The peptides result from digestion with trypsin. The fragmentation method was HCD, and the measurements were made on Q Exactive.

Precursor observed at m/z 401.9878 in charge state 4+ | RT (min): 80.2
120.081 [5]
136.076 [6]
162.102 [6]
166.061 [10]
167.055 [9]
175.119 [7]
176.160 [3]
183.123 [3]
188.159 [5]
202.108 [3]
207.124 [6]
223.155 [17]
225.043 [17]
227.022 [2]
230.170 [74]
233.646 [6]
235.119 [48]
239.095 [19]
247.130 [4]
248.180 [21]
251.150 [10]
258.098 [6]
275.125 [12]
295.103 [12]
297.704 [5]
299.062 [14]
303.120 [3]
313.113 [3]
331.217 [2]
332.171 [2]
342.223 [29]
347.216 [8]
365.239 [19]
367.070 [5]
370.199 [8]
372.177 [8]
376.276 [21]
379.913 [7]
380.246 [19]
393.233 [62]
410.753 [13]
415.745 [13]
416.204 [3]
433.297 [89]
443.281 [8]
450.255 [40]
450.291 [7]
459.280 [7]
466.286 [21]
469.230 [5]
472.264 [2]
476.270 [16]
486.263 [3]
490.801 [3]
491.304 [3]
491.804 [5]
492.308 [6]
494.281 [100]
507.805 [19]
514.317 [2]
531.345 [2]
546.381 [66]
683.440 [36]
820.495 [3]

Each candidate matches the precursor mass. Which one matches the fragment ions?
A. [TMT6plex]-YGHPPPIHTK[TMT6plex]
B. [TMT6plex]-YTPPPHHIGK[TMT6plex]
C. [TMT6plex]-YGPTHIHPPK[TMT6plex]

Candidate B.

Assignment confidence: confident
Peaks accounted for:
ion	m/z
y_1	376.276
y_2	433.297
y_3	546.381
y_4	683.440
y_4^2+	342.223
y_5	820.495
y_5^2+	410.753
y_6^2+	459.280
y_7^2+	507.805
b_1	393.233
b_2	494.281
b_2-H2O	476.270
a_1	365.239
a_2	466.286
internal PH-CO	207.124
internal HI-CO	223.155
internal PH	235.119
internal HH-CO	247.130
internal HI	251.150
internal HH	275.125
internal PPH	332.171
internal PHH	372.177
internal PPHH	469.230
immonium Y	136.076
whole tag	230.170